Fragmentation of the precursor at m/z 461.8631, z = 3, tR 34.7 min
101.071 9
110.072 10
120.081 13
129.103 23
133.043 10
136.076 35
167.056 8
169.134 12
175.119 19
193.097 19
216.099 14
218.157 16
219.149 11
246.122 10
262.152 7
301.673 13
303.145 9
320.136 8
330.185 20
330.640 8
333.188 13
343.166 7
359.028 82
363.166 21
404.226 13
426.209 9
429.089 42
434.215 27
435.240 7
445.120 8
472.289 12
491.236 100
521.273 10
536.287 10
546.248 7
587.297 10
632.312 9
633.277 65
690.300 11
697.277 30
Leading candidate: NEH[+57.0215]SYC[+57.0215]TM[+15.9949]IR
Confidence in the match: outside chance
Runners-up: NE[+57.0215]HSYC[+57.0215]TM[+15.9949]IR, outside chance
The peaks do not settle the modification site.
Peak labels (first sequence): 175.119: y1 | 435.240: y3 | 536.287: y4 | 472.289: y4-CH4SO | 216.099: a2 | 110.072: imm. H | 133.043: imm. C(cam) | 136.076: imm. Y

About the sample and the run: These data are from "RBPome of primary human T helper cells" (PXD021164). This sample is of Homo sapiens origin. Proteins were cut into peptides with trypsin. Fragmentation was carried out by HCD, with Q Exactive HF as the instrument.